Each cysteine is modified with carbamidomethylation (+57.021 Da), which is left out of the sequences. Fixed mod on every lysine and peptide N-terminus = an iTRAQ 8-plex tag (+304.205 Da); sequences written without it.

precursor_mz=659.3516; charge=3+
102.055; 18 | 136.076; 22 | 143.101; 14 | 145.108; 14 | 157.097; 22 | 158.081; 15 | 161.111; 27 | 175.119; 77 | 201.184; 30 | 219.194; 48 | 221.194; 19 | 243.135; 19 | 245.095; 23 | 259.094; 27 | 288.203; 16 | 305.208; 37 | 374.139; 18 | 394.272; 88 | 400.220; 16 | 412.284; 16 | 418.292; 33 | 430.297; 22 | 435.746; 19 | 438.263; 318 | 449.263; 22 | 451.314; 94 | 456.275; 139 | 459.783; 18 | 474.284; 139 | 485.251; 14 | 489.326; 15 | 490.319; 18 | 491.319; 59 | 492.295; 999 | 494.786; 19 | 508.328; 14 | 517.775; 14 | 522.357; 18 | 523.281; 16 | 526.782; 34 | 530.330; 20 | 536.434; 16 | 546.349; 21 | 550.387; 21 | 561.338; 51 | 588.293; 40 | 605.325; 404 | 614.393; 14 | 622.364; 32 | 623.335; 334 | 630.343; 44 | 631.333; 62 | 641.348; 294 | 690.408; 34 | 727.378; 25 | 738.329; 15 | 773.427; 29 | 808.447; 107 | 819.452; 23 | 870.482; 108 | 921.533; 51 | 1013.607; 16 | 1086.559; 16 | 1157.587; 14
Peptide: GSLQEASEPWGLEIR (prob. 0.90)
Modifications: only the fixed ones
Theoretical neutral mass: 1975.0318 Da
Mass error: +0.6 ppm
Cleavages seen: 9 of 14
Protein's organism: Phaeodactylum tricornutum
Measured neutral mass: 1975.033 Da
Order not shown by the fragments: G1-S2, L3-Q4, S7-E8, W10-G11, L12-E13
Marked peaks: immonium E (102.055) | y1 (175.119) | y2 (288.203) | y3-17 (400.220) | y7^2 (435.746) | b2 (449.263) | y4 (530.330) | b4 (690.408) | y6 (773.427) | b5 (819.452) | y7 (870.482) | y9 (1086.559) | y10 (1157.587)

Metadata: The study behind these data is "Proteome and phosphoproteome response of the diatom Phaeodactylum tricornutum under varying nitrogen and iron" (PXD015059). organism=Phaeodactylum tricornutum. The sample: material: cells. Cleavage enzyme: trypsin. Acquisition instrument: LTQ Orbitrap Velos.